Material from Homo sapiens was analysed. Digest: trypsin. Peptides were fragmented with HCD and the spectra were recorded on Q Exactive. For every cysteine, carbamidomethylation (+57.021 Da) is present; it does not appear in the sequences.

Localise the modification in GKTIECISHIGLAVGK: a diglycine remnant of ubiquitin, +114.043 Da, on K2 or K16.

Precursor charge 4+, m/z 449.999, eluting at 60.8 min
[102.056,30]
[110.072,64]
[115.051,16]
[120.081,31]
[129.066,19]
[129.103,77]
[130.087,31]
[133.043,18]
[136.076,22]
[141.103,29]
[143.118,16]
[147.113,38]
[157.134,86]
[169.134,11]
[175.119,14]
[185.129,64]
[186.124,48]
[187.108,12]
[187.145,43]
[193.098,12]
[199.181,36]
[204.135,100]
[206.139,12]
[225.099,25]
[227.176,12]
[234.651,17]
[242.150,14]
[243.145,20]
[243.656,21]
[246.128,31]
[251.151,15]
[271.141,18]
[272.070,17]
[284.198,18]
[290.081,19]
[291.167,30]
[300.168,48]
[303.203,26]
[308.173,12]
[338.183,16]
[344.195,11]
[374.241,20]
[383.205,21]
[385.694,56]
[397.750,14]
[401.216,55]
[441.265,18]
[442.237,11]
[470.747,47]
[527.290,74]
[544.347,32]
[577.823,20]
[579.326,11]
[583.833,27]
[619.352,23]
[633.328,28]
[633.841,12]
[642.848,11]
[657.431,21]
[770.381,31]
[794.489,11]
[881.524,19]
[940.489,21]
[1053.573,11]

K2 accounts for y2 at 204.135, b2 at 300.168 and b3 at 401.216, which K16 cannot do. Site = K2; peptide = GK(+114.04)TIECISHIGLAVGK.

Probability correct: 99%
Ion assignments: 102.06 -> immonium E; 110.07 -> immonium H; 129.10 -> y1-H2O; 130.09 -> y1-NH3; 133.04 -> immonium C(cam); 147.11 -> y1; 186.12 -> y2-H2O; 187.11 -> y2-NH3; 204.14 -> y2; 242.15 -> GLA internal; 284.20 -> IGL internal; 300.17 -> b2; 303.20 -> y3; 308.17 -> HIG internal; 338.18 -> ISH internal; 374.24 -> y4; 383.21 -> b3-H2O; 397.75 -> y8(2+); 401.22 -> b3; 441.27 -> y9(2+); 544.35 -> y6; 577.82 -> y11(2+); 657.43 -> y7; 794.49 -> y8; 881.52 -> y9